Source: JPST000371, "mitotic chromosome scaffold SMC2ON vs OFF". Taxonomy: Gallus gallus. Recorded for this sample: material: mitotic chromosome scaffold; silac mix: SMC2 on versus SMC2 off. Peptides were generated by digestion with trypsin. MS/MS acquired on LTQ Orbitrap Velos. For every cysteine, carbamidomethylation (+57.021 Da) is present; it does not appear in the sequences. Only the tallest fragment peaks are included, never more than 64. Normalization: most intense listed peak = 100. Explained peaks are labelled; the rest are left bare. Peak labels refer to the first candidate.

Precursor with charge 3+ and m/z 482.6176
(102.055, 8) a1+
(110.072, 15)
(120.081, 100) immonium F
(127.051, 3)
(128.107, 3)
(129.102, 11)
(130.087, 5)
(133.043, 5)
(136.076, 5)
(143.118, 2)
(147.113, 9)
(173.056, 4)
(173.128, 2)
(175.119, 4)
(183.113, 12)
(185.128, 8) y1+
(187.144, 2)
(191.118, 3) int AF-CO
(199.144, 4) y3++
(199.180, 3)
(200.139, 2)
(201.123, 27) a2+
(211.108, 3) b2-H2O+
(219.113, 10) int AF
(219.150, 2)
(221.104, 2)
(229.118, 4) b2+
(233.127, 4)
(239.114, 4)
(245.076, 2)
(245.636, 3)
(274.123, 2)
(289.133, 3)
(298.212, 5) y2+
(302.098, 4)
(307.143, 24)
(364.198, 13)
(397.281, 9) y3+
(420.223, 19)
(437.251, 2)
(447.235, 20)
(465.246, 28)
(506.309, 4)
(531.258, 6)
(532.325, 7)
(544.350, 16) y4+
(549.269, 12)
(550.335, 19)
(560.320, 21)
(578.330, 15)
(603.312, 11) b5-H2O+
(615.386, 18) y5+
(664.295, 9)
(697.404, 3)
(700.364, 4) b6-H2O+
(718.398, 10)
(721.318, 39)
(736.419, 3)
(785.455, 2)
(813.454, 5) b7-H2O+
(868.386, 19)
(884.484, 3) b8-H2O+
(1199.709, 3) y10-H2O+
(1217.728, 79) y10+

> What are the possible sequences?
EVPR[Label:13C(6)15N(4)]EPLAFVIR[Label:13C(6)15N(4)]
Certainty: 0.99